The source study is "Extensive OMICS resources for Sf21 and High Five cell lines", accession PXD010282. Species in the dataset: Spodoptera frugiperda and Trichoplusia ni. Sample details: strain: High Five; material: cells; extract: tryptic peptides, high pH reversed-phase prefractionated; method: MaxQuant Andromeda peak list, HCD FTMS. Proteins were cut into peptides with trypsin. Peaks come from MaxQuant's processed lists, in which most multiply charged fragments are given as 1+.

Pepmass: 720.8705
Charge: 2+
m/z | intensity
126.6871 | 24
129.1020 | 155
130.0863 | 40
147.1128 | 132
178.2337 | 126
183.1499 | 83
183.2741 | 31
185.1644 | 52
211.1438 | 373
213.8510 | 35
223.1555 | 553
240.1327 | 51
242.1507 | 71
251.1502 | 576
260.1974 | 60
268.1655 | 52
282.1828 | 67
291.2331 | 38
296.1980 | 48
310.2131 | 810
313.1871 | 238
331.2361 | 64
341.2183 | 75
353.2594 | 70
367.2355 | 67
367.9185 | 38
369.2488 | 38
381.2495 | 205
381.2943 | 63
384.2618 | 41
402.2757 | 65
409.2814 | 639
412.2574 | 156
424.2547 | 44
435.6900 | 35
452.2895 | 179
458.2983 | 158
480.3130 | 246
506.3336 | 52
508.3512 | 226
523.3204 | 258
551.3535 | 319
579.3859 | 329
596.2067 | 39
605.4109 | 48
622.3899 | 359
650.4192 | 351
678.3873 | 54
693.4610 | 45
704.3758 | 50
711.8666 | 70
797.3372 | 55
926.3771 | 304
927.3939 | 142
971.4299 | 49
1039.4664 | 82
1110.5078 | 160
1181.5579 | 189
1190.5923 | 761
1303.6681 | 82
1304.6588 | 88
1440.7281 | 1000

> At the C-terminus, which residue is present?
Lysine, i.e. K.

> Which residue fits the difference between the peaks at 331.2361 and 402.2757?
The distance between the peaks is 71.0396, which fits the residue mass of alanine (A), 71.0371.

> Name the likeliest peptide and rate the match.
{"HLSESNEEIAALK": 0.99}

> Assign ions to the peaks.
129.1020 y1-H2O, 130.0863 y1-NH3, 147.1128 y1, 223.1555 a2, 251.1502 b2, 260.1974 y2, 331.2361 y3, 369.2488 int(IAAL), 384.2618 y4-H2O, 402.2757 y4, 711.8666 parent-H2O 2+, 797.3372 b7, 926.3771 b8, 1039.4664 b9, 1110.5078 b10, 1181.5579 b11, 1190.5923 y11, 1303.6681 y12, 1440.7281 parent

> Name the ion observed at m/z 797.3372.
m/z 797.3372 corresponds to b7, i.e. the first 7 residues (HLSESNE), charge 1+.